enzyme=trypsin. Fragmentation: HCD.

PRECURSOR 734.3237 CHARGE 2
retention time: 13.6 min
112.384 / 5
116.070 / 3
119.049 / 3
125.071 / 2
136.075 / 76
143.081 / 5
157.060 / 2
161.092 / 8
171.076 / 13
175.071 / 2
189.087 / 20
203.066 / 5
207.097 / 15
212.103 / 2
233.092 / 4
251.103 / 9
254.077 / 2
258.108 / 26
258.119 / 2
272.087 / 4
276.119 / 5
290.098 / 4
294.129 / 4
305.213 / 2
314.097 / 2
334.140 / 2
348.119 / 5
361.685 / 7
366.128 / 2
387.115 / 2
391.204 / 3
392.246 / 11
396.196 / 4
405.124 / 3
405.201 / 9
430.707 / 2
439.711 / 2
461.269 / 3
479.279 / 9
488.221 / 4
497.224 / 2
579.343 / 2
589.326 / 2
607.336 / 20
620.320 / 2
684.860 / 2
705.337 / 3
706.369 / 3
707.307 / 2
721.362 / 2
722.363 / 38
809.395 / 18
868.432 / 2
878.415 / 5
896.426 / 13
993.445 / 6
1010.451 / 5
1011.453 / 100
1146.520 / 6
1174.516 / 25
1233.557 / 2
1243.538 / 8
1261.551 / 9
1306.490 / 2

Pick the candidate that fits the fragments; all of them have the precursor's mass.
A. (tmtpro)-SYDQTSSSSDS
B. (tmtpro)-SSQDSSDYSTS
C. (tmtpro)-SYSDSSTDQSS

Answer: B, (tmtpro)-SSQDSSDYSTS. Matched b and y ions stand at 1 for A, 11 for B and 1 for C.

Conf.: 0.99
Peak assignments:
Imm-Y 136.075
int. SS-18 157.060
int. SS 175.071
y2-18 189.087
int. DS 203.066
y2 207.097
int. YS-18 233.092
int. YS 251.103
int. DSS-18 272.087
y3-18 276.119
int. DSS 290.098
y3 294.129
tag ion 305.213
int. SDY-18 348.119
int. SDY 366.128
b1 392.246
int. DSSD 405.124
b2-18 461.269
b2 479.279
a3 579.343
b3-18 589.326
b3 607.336
b4-17 705.337
b4 722.363
b5 809.395
a6 868.432
b6-18 878.415
b6 896.426
b7-18 993.445
b7 1011.453
a8 1146.520
b8 1174.516
a9 1233.557
b9-18 1243.538
b9 1261.551